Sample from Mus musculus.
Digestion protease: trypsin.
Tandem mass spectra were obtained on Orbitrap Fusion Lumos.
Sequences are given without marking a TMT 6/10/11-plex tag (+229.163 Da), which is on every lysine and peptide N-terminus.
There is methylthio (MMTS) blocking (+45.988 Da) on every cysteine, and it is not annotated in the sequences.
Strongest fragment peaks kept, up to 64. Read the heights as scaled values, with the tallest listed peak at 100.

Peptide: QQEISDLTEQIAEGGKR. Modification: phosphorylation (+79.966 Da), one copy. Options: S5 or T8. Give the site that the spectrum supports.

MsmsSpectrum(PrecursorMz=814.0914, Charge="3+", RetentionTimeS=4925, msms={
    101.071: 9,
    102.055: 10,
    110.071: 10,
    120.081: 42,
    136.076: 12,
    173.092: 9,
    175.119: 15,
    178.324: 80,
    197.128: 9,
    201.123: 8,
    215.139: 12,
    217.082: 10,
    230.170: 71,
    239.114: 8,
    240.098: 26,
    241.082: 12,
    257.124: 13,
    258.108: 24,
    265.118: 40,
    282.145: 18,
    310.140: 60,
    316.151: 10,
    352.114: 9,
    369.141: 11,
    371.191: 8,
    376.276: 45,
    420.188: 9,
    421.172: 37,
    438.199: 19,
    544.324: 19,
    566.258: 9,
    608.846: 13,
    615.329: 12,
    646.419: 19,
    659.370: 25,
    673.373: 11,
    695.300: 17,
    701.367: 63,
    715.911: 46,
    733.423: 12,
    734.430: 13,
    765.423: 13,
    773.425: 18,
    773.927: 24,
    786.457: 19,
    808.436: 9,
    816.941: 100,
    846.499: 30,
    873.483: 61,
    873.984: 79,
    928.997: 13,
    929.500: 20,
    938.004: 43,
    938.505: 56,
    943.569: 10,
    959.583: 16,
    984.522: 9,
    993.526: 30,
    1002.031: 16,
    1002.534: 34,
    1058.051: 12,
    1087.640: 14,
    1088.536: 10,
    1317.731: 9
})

Looking at y10(2+) at 659.370, y11(2+) at 715.911 and y12(2+) at 773.425, the match is with S5, not with T8. Modified at S5: QQEIS(ph)DLTEQIAEGGKR.

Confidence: very high
Fragment ions: 101.071 immonium Q; 102.055 immonium E; 175.119 y1; 230.170 cleaved tag; 544.324 y8(2+); 608.846 y9(2+); 615.329 b3; 646.419 y4; 659.370 y10(2+); 715.911 y11(2+); 773.425 y12(2+); 773.927 y12(2+) isotope; 846.499 y6; 928.997 y15-H3PO4(2+); 929.500 y15-H3PO4(2+) isotope; 959.583 y7; 1087.640 y8; 1317.731 y10